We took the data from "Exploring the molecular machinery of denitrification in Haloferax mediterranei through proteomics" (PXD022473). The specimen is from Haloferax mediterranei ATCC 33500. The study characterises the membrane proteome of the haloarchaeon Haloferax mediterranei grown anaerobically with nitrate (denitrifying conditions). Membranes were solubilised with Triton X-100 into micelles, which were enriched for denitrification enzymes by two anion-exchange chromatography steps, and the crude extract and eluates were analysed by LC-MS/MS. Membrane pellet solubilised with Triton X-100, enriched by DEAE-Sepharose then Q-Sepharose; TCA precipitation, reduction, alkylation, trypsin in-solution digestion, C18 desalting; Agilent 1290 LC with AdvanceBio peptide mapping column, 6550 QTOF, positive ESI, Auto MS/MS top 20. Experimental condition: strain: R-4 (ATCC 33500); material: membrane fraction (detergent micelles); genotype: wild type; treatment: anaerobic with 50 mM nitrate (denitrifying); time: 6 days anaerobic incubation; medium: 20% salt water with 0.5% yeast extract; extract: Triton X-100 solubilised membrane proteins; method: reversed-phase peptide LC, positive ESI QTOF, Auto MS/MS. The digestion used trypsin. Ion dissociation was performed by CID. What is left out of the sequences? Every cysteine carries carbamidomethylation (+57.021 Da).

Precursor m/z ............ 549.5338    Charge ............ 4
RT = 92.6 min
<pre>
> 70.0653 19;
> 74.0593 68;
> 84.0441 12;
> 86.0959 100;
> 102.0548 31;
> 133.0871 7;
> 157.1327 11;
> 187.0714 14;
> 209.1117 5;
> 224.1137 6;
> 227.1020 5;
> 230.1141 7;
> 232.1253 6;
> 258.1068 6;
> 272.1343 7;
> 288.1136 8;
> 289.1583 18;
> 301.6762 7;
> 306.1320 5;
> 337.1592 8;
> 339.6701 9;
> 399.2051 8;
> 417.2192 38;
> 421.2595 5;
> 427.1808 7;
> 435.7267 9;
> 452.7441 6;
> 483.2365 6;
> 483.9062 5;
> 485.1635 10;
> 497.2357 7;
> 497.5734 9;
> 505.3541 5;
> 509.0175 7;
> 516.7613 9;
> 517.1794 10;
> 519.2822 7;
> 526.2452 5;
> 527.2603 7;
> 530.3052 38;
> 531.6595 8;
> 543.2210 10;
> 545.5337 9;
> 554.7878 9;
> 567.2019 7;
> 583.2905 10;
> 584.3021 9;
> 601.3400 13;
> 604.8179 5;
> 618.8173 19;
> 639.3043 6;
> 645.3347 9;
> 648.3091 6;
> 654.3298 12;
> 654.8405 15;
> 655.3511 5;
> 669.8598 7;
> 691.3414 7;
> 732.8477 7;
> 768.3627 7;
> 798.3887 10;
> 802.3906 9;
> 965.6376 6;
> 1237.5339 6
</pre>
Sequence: LPEEAIHLFDAATGEALQNR [90%]
PTMs: none
Formula: C96H151N27O32
Calculated mass: 2194.1018 Da
Error: +1.9 ppm
Explained intensity: 58%
Bonds covered: 7 of 19
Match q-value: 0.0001
Precursor neutral mass: 2194.106 Da
Order taken from the database: L1-D10, T13-E15, N19-R20
What each peak is: 70.0653 is imm P | 74.0593 is imm T | 84.0441 is imm E-18 | 86.0959 is imm L/I | 102.0548 is imm E | 209.1117 is y3^2 | 230.1141 is int. ATG | 258.1068 is int. DAA | 272.1343 is y2-17 | 289.1583 is y2 | 399.2051 is y3-18 | 417.2192 is y3 | 427.1808 is int. PEEA | 435.7267 is y8-18^2 | 530.3052 is y4 | 583.2905 is b10^2 | 584.3021 is y5-17 | 601.3400 is y5 | 618.8173 is b11^2 | 645.3347 is b12-18^2 | 654.3298 is b12^2